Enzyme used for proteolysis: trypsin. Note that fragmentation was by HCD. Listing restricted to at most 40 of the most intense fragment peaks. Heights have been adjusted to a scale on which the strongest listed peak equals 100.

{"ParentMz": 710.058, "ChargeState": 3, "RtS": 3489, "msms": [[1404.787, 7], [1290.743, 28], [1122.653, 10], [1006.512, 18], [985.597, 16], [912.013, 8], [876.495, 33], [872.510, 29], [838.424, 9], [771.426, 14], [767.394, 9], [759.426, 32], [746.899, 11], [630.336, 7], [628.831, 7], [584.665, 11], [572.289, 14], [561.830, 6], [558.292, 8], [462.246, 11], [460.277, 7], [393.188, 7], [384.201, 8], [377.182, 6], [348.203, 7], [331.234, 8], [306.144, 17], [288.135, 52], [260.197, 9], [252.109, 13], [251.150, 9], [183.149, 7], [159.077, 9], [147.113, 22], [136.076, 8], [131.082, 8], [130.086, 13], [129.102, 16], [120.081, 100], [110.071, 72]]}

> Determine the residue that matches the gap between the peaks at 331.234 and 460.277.
The residue matching the gap of 129.043 is glutamate (E), residue mass 129.043.

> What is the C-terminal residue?
K, that is, lysine.

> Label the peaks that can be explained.
110.071 (immonium H), 120.081 (immonium F), 129.102 (y1-H2O), 130.086 (y1-NH3), 131.082 (a2), 147.113 (y1), 159.077 (b2), 251.150 (internal LH), 252.109 (internal HN), 260.197 (y2), 288.135 (b3-H2O), 306.144 (b3), 331.234 (y3), 348.203 (internal PLH), 377.182 (b4), 460.277 (y4), 462.246 (internal PLHN), 561.830 (y10^2+), 572.289 (b11^2+), 628.831 (b12^2+), 630.336 (internal PLHNPA), 759.426 (y7), 771.426 (y14^2+), 838.424 (b8), 872.510 (y8), 876.495 (y16^2+), 912.013 (y17^2+), 985.597 (y9), 1006.512 (b10), 1122.653 (y10), 1290.743 (y12), 1404.787 (y13)

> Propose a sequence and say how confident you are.
ASFAPLHNPAHLIGIEEALK
Reliability: 0.99

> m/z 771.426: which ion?
The peak at m/z 771.426 is the ion y14^2+, which here means the last 14 residues (HNPAHLIGIEEALK), charge 2+.

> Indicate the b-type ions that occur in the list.
b2, b3, b4, b8, b10, b11 and b12.

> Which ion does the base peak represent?
What appears at m/z 120.081 is immonium F, namely the immonium ion of phenylalanine.

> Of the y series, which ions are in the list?
y1, y2, y3, y4, y7, y8, y9, y10, y12, y13, y14, y16 and y17.